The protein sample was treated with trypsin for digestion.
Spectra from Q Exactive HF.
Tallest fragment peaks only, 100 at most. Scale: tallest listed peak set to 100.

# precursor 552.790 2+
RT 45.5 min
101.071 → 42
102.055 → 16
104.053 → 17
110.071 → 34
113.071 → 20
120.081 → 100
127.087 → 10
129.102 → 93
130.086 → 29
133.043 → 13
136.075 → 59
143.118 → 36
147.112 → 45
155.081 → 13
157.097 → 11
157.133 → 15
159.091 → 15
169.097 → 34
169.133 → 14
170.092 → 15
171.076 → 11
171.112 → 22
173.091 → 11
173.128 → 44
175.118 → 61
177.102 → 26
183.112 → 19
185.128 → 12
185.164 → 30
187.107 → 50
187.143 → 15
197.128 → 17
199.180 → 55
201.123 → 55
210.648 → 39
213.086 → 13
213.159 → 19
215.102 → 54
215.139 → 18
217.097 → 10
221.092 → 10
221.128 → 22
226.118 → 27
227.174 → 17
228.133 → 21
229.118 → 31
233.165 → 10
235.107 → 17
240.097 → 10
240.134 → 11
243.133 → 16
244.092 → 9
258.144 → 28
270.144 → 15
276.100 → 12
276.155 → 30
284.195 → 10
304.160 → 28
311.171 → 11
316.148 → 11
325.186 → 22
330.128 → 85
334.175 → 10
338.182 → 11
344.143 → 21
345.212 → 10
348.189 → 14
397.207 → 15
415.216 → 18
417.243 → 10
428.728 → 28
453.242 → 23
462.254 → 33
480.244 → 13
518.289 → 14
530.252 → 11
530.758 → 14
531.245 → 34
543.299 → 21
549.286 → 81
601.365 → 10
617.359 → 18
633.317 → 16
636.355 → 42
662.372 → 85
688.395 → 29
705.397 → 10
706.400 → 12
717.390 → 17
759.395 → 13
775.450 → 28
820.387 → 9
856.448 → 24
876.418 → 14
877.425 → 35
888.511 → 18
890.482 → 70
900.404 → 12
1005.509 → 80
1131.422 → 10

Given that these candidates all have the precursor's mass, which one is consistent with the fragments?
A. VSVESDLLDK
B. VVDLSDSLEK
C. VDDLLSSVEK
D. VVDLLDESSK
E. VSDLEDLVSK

Option C. Tally of matched b and y ions: 4 for A, 3 for B, 10 for C, 2 for D and 4 for E.

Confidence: firm, 99%
Assigned peaks: 102.055 (imm(E)) | 129.102 (y1-18) | 130.086 (y1-17) | 147.112 (y1) | 187.107 (a2) | 215.102 (b2) | 258.144 (y2-18) | 276.155 (y2) | 316.148 (internal SVE) | 330.128 (b3) | 344.143 (internal DDL) | 462.254 (y4) | 549.286 (y5) | 662.372 (y6) | 775.450 (y7) | 890.482 (y8) | 1005.509 (y9)